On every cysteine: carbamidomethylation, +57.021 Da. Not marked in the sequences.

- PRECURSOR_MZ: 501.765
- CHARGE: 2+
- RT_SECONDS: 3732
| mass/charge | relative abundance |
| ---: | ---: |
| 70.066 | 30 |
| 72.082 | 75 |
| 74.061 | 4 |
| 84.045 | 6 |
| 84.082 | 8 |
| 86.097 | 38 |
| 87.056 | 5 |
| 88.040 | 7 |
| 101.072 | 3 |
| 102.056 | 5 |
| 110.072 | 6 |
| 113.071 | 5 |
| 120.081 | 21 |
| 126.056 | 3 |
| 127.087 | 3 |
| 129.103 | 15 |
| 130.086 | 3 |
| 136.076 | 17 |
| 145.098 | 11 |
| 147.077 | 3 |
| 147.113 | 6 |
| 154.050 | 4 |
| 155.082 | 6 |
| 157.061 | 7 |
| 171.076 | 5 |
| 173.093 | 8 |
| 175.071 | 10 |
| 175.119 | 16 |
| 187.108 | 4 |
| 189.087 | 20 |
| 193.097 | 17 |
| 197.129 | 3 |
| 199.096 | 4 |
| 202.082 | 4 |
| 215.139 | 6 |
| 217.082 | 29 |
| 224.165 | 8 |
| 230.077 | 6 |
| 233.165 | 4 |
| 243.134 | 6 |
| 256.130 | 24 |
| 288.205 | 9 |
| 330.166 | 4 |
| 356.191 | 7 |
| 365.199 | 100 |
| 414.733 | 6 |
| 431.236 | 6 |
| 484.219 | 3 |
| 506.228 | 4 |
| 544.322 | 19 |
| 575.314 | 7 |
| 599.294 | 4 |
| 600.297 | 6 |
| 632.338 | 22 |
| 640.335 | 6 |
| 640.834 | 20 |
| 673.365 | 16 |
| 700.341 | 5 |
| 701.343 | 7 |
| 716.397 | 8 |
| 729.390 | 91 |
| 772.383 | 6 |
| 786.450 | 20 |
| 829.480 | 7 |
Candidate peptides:
#1 SELEIQQR 95%
Modifications: none
Molecular formula: C41H71N13O16
Bonds covered: 5 of 7
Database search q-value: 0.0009
Protein match: Transcriptional regulatory protein TOD6 (TOD6, P34219)
Residues: 429-436
Taxon: Saccharomyces cerevisiae
Neutral mass: 1001.515 Da
Residues the ladder does not order: S1-E2
Fragment ions: 175.119 is y1, 431.236 is y3, 544.322 is y4, 673.365 is y5, 786.450 is y6, 217.082 is b2, 330.166 is b3, 189.087 is a2, 84.045 is immonium E-H2O, 86.097 is immonium L/I, 101.072 is immonium Q, 102.056 is immonium E

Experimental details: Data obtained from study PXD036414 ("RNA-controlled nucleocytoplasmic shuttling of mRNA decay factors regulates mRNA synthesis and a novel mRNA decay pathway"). Sample species: Saccharomyces cerevisiae. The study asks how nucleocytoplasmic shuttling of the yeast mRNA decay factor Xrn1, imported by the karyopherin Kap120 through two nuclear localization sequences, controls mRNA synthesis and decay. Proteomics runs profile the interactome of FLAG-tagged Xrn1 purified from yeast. Conditions of this sample: treatment: anti-FLAG pull-down (bait Xrn1-FLAG); extract: SDS-PAGE in-gel tryptic digest. Protein digestion was performed with trypsin. The measurements used Q Exactive as the mass spectrometer and HCD for fragmentation.